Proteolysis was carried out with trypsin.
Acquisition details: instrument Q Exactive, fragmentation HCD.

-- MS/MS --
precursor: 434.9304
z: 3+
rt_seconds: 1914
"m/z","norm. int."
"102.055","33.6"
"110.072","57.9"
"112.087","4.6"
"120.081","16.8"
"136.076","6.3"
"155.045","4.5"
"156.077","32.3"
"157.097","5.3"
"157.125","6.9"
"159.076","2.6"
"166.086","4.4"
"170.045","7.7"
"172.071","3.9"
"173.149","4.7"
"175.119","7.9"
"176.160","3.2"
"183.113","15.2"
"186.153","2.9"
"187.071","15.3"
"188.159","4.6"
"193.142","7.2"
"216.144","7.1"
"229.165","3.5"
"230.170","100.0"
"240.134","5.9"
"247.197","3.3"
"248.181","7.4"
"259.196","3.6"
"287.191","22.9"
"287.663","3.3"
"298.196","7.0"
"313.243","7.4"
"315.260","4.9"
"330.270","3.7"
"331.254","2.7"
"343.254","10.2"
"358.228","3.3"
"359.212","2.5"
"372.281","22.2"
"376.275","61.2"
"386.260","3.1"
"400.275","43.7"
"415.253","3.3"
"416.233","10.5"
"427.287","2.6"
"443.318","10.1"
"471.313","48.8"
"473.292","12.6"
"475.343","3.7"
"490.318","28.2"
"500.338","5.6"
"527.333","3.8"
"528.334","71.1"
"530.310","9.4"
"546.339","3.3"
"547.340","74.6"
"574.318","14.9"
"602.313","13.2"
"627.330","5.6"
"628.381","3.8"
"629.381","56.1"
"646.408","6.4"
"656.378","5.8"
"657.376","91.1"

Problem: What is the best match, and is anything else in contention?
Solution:
1. (tmt)-GLAGEVGNK(tmt) - confident, 99%

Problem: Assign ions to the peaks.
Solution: 230.170 is tag ion | 657.376 is b5 | 547.340 is y3 | 528.334 is b4 | 376.275 is y1 | 629.381 is y4-NH3 | 471.313 is b3 | 400.275 is b2 | 102.055 is imm E | 490.318 is y2 | 287.191 is b1 | 372.281 is a2 | 187.071 is internal GE | 473.292 is y2-NH3 | 443.318 is a3 | 530.310 is y3-NH3 | 646.408 is y4 | 500.338 is a4 | 157.097 is internal VG | 172.071 is internal GN | 259.196 is a1 | 159.076 is internal GE-CO